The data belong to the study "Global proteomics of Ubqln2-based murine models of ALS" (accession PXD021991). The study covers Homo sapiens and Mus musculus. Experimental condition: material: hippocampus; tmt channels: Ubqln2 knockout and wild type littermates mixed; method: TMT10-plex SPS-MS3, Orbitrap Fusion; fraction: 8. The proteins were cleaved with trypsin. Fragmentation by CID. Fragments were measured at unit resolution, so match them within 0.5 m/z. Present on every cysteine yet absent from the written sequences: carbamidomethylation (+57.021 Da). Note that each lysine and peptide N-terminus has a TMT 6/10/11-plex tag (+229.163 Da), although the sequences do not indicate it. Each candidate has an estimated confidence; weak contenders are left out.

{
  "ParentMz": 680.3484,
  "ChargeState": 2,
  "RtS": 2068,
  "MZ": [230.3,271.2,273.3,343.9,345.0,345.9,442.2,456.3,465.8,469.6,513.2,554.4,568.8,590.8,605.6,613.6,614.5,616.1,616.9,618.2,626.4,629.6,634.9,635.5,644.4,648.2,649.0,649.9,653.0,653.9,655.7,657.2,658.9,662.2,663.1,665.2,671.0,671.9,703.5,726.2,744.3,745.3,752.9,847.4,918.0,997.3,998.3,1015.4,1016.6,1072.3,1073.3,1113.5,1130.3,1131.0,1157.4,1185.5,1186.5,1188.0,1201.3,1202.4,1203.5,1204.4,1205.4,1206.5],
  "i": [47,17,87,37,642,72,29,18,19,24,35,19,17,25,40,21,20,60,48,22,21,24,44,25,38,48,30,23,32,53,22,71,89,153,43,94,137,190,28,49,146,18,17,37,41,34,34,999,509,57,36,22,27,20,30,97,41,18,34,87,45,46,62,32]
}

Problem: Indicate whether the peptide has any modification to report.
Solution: No, there is none to report.

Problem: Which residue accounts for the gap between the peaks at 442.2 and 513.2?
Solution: Gap 71.0: alanine (A), residue mass 71.0.

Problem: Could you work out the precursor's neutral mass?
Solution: The value is 1358.682 Da, the product of (m/z − 1.00728) and 2.

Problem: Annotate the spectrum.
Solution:
| m/z | ion |
|---|---|
| 345.0 | b1 |
| 442.2 | b2 |
| 513.2 | b3 |
| 657.2 | b5 |
| 671.0 | prec-H2O++ |
| 726.2 | b6-H2O |
| 744.3 | b6 |
| 745.3 | b6 isotope |
| 847.4 | y8 |
| 997.3 | y10-H2O |
| 998.3 | y10-NH3 |
| 1015.4 | y10 |
| 1016.6 | y10 isotope |
| 1072.3 | b9 |
| 1073.3 | b9 isotope |
| 1185.5 | b10 |
| 1186.5 | b10 isotope |

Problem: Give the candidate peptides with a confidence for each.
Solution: DPAGSSPCALR - very strong

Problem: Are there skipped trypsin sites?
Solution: No site was missed.

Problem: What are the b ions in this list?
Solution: b1, b2, b3, b5, b6, b9 and b10.